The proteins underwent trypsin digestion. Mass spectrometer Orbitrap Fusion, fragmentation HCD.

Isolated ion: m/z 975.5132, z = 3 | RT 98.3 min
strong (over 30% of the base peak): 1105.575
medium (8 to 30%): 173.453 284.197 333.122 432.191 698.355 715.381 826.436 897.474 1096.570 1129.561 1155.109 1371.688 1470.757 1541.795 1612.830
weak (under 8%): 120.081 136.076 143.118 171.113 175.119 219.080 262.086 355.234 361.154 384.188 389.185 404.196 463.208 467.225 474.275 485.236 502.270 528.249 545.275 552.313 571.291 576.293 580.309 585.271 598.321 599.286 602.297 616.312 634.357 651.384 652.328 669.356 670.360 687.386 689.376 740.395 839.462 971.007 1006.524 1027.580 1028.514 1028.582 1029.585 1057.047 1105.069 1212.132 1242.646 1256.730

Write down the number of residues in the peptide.
The peptide is 28 residues long.

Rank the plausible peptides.
1. GIIAM[Oxidation]NVPTANTIAAVELTMAHLLGC[Carbamidomethyl]AR (99%)

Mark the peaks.
143.118 a2+, 171.113 b2+, 175.119 y1+, 219.080 int. AM[Oxidation], 262.086 int. M[Oxidation]N, 284.197 b3+, 333.122 int. AM[Oxidation]N, 355.234 b4+, 361.154 int. M[Oxidation]NV, 384.188 int. PTAN, 432.191 int. AM[Oxidation]NV, 463.208 y4+, 474.275 a5+, 485.236 int. PTANT, 502.270 b5+, 552.313 b6-CH4SO+, 576.293 y5+, 598.321 int. PTANTI, 599.286 b6-NH3+, 616.312 b6+, 651.384 b7-CH4SO+, 687.386 a7+, 689.376 y6+, 698.355 b7-NH3+, 715.381 b7+, 826.436 y7+, 897.474 y8+, 971.007 y18++, 1006.524 y19++, 1028.514 y9+, 1057.047 y20++, 1096.570 y21-H2O++, 1105.575 y21++, 1129.561 y10+, 1155.109 y22++, 1212.132 y23++, 1242.646 y11+, 1371.688 y12+, 1470.757 y13+, 1541.795 y14+, 1612.830 y15+

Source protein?
D-3-phosphoglycerate dehydrogenase (serA, A0AA86DXH8, Sulfurospirillum multivorans), residues 90 to 117.

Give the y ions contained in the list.
y1, y4, y5, y6, y7, y8, y9, y10, y11, y12, y13, y14, y15, y18, y19, y20, y21, y22 and y23.